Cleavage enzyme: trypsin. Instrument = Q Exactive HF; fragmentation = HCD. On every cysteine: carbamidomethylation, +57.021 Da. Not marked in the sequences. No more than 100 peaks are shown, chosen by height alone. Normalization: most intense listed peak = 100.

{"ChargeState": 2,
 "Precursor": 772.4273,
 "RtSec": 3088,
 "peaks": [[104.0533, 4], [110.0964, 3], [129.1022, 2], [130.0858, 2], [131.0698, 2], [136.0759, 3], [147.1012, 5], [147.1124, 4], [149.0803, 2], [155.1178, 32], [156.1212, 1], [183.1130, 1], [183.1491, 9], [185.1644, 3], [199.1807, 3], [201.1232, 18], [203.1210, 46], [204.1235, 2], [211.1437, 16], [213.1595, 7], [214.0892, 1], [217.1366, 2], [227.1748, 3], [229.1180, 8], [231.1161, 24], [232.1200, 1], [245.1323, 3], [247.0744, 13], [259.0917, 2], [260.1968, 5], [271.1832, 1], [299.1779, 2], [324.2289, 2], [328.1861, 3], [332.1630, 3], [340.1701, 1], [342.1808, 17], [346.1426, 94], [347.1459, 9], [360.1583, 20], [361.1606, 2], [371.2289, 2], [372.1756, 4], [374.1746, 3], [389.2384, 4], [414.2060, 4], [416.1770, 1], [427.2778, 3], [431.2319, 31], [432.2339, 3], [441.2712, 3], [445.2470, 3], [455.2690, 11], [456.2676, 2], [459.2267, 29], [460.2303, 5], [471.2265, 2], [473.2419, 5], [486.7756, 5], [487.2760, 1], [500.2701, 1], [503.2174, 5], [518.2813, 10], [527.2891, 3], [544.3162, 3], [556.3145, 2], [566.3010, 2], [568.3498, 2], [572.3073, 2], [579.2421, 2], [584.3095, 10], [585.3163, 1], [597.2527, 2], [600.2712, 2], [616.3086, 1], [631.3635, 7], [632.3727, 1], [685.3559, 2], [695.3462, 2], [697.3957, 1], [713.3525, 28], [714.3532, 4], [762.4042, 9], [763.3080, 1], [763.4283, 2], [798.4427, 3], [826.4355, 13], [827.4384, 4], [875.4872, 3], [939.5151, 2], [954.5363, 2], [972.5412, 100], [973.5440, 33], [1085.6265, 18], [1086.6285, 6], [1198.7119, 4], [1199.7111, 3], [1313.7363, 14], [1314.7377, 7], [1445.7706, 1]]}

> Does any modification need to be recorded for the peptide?
The answer is no.

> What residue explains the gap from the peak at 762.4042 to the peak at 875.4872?
The peaks are 113.0830 apart, matching leucine or isoleucine (L/I) with residue mass 113.0841.

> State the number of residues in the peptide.
A total of 13 residues.

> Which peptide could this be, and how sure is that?
VMDIIPIMIEEIK
Assignment confidence: 99%

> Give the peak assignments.
  972.5412 y8
  346.1426 b3
  203.1210 a2
  973.5440 y8 M+1
  431.2319 a4
  459.2267 b4
  713.3525 PIMIEE internal
  231.1161 b2
  360.1583 MDI internal
  1085.6265 y9
  201.1232 DI-CO internal
  211.1437 IP internal
  1313.7363 y11
  247.0744 MD internal
  455.2690 IPIM internal
  518.2813 y4
  584.3095 PIMIE internal
  183.1491 IP-CO internal
  347.1459 b3 M+1
  762.4042 y6
  229.1180 DI internal
  631.3635 y5
  1314.7377 y11 M+1
  1086.6285 y9 M+1
  473.2419 MDII internal
  260.1968 y2
  503.2174 MIEE internal
  460.2303 b4 M+1
  486.7756 y8²⁺
  714.3532 PIMIEE internal M+1
  147.1124 y1
  389.2384 y3
  1198.7119 y10
  104.0533 immonium M
  372.1756 IEE internal
  227.1748 II internal
  199.1807 II-CO internal
  544.3162 a5
  374.1746 MIE internal
  432.2339 a4 M+1
  875.4872 y7
  245.1323 IM internal
  1199.7111 y10 M+1
  217.1366 IM-CO internal
  361.1606 MDI internal M+1
  259.0917 EE internal
  204.1235 a2 M+1
  954.5363 y8-H2O
  371.2289 y3-H2O
  129.1022 y1-H2O
  130.0858 y1-NH3
  324.2289 IIP internal
  572.3073 b5
  763.4283 precursor-H2O²⁺
  632.3727 y5 M+1
  500.2701 y4-H2O
  585.3163 PIMIE internal M+1
  232.1200 b2 M+1
  487.2760 y8²⁺ M+1

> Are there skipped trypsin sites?
No.

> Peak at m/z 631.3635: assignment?
Identity of m/z 631.3635: y5 - the last 5 residues (IEEIK), charge 1+.

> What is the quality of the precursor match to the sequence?
Calculated m/z: 772.4273; error: -0.1 ppm.